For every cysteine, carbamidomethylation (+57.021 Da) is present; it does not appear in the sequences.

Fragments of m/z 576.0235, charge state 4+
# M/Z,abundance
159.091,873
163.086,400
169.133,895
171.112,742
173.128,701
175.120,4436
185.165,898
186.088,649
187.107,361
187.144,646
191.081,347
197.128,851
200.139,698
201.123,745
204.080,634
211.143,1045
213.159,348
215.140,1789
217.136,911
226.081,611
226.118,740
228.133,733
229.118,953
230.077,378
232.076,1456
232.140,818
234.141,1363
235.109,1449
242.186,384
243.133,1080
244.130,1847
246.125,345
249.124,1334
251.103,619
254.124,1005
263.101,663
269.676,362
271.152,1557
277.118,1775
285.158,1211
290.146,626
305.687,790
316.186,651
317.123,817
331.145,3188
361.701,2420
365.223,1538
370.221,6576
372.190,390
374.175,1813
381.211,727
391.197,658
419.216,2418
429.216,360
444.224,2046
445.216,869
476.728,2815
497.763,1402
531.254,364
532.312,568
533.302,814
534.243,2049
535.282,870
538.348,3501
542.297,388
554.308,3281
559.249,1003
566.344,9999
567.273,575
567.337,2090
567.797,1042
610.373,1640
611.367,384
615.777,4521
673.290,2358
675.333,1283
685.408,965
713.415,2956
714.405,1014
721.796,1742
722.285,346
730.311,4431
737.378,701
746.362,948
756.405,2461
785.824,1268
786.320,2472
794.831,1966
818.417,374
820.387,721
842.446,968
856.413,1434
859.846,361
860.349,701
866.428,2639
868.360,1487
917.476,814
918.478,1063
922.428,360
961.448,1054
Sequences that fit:
1. NRVPVFENDYDDDLYRDR, 0.99
Molecular formula: C99H145N29O35 | Error: +8.3 ppm | Matched intensity: 50% | Bond coverage: 14 of 17 | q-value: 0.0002 | From protein: Uncharacterized protein (NEMVEDRAFT_v1g242643, A7S3P6) | Protein's organism: Nematostella vectensis | Precursor neutral mass: 2300.065 Da | Order not fixed by the main ion series: N1-R2, L14-R16
Labelled peaks: 566.34 b(5), 370.22 b(3), 615.78 y(9)^2, 175.12 y(1), 730.31 y(11)^2, 538.35 a(5), 713.42 b(6), 476.73 y(7)^2, 786.32 y(12)-17^2, 361.70 y(5)^2, 419.22 y(6)^2, 673.29 y(10)^2, 534.24 y(8)^2, 794.83 y(12)^2, 277.12 int FE, 721.80 y(11)-17^2, 271.15 b(2), 868.36 y(13)^2, 234.14 b(4)^2, 249.12 int FE-28, 785.82 y(12)-18^2, 254.12 b(2)-17, 229.12 int DL, 169.13 int VP-28, 197.13 int VP, 201.12 int DL-28, 860.35 y(13)-17^2 iso1, 290.15 y(2), 230.08 int ND, 859.85 y(13)-17^2

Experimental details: In terms of species, the sample is from Nematostella vectensis. Sample details: material: whole polyps (3 females pooled); strain: North Carolina population; treatment: control (20 °C, normal conditions). Protease used: trypsin. Instrument: Q Exactive (fragmentation by HCD).